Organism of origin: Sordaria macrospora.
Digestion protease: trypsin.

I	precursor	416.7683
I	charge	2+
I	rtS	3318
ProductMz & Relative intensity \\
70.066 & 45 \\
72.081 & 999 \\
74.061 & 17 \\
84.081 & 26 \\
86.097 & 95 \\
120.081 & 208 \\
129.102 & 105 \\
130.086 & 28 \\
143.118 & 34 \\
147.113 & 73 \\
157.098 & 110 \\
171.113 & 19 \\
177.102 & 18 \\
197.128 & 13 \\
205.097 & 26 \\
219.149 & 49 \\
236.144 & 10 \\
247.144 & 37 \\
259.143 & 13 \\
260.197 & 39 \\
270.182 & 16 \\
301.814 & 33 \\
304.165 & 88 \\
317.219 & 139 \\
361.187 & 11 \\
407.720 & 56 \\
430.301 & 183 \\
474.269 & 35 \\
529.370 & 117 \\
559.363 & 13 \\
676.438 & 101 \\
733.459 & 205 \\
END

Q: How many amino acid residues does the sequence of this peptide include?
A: The peptide is 8 residues long.

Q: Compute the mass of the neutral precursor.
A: 831.522 Da, from (m/z − 1.00728) × 2.

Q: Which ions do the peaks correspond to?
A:
m/z 72.081: imm. V
m/z 84.081: imm. K-NH3
m/z 86.097: imm. L/I
m/z 120.081: imm. F
m/z 129.102: a2
m/z 130.086: y1-NH3
m/z 143.118: internal LG-CO
m/z 147.113: y1
m/z 157.098: b2
m/z 171.113: internal LG
m/z 177.102: internal GF-CO
m/z 205.097: internal GF
m/z 219.149: internal FV-CO
m/z 247.144: internal FV
m/z 260.197: y2
m/z 270.182: internal VLG
m/z 304.165: b3
m/z 317.219: y3
m/z 430.301: y4
m/z 529.370: y5
m/z 676.438: y6
m/z 733.459: y7

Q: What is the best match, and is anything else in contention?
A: VGFVLGLK (prob. 0.99)